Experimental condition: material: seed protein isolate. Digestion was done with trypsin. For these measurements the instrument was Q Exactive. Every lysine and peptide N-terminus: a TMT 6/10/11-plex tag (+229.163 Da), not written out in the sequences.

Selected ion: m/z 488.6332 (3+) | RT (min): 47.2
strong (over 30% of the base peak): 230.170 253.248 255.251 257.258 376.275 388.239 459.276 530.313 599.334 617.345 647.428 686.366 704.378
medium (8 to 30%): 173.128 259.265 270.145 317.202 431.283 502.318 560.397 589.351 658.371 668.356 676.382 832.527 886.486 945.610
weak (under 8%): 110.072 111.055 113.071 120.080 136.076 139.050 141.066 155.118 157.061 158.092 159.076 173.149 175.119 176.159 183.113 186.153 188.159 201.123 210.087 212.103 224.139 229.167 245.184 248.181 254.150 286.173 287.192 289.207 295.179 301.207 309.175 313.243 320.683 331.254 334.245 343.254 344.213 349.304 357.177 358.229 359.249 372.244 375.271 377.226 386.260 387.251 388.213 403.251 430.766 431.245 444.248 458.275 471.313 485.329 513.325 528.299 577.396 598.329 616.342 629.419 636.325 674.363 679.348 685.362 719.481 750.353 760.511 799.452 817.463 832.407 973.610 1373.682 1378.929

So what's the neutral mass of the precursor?
It is 1462.878 Da, since (m/z − 1.00728) × 3 gives that value.

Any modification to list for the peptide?
No, none to report.

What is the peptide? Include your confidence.
SAAASSLSALK [0.99]

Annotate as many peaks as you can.
141.066 [internal-AS-H2O], 159.076 [internal-AS], 173.128 [internal-SL-CO], 183.113 [internal-SL-H2O], 201.123 [internal-SL], 230.170 [cleaved tag], 245.184 [y2++], 289.207 [a1], 317.202 [b1], 359.249 [y1-NH3], 372.244 [y5-NH3++], 376.275 [y1], 388.239 [b2], 431.283 [a3], 459.276 [b3], 502.318 [a4], 530.313 [b4], 560.397 [y3], 589.351 [a5], 599.334 [b5-H2O], 617.345 [b5], 629.419 [y4-H2O], 647.428 [y4], 676.382 [a6], 686.366 [b6-H2O], 704.378 [b6], 760.511 [y5], 799.452 [b7-H2O], 817.463 [b7], 886.486 [b8-H2O]

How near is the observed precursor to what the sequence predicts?
The calculated value is m/z 488.6326, and the resulting error is +1.1 ppm.